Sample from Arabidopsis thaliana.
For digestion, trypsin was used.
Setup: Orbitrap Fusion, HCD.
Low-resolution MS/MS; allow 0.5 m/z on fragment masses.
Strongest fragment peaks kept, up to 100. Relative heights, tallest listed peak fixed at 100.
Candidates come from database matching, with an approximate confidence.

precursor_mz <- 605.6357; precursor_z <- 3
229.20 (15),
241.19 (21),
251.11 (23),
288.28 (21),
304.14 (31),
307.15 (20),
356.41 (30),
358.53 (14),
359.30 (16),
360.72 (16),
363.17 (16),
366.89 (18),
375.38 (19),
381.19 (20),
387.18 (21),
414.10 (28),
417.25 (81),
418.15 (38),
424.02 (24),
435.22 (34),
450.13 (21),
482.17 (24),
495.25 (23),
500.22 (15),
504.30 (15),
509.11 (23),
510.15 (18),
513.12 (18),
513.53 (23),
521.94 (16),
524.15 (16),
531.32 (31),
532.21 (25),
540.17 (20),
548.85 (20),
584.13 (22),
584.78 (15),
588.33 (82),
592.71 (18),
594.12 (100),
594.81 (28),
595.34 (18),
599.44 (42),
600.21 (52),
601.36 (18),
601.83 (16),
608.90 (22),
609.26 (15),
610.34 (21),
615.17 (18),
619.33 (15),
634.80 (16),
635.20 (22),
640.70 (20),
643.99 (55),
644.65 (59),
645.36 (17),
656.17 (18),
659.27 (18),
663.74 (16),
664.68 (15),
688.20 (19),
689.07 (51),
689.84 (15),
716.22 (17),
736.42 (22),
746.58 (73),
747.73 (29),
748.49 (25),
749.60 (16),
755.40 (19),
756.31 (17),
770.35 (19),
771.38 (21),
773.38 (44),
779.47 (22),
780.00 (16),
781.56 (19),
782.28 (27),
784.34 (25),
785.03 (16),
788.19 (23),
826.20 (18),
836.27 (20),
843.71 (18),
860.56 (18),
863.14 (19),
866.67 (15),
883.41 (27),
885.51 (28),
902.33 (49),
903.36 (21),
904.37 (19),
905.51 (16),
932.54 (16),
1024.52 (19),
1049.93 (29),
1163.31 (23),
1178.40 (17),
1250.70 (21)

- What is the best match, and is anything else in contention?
  EKELHEFEENLIER, 99%

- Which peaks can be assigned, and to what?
  y3	417.25
y5	644.65
y7	902.33
y6	773.38
y2	304.14
y12^2	779.47
b3	387.18
y7 iso1	903.36
y6-18	755.40
y13^2	843.71
y9	1178.40
b8^2	521.94
b4	500.22
b5-18	619.33